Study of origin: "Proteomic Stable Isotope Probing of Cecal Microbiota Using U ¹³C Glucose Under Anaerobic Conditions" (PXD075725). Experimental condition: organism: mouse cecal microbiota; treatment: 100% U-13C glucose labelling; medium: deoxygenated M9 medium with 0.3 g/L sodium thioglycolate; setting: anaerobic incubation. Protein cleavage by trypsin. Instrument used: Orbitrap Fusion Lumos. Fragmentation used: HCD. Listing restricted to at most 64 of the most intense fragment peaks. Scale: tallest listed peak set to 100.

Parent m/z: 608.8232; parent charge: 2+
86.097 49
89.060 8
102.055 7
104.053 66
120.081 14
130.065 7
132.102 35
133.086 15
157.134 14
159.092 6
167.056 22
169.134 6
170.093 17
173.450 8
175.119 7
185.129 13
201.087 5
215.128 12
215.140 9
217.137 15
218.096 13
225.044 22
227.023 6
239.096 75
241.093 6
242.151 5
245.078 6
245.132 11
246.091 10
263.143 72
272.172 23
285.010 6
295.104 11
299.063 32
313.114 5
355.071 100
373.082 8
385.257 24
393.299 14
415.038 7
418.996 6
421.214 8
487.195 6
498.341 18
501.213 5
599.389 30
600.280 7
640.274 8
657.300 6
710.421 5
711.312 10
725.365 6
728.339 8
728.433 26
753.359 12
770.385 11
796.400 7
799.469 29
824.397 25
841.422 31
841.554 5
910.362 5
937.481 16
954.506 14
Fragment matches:
263.143: y(2)
104.053: M immonium
86.097: L/I immonium
132.102: y(1)
841.422: b(8)
824.397: b(8)-NH3
937.481: b(9)-NH3
157.134: a(2)
954.506: b(9)
185.129: b(2)
753.359: b(7)-NH3
770.385: b(7)
245.132: y(2)-H2O
487.195: DNWA internal
159.092: W immonium
242.151: b(3)
Proposed peptide: LAGIDNWALML (99%)
Chemical formula: C56H89N13O15S
Theoretical neutral mass: 1215.6322 Da
Mass error: -0.3 ppm
Backbone bonds with an ion: 6 of 10
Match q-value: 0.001
Termini: one end was not made by the enzyme
Residues the ladder does not order: L1-A2, I4-W7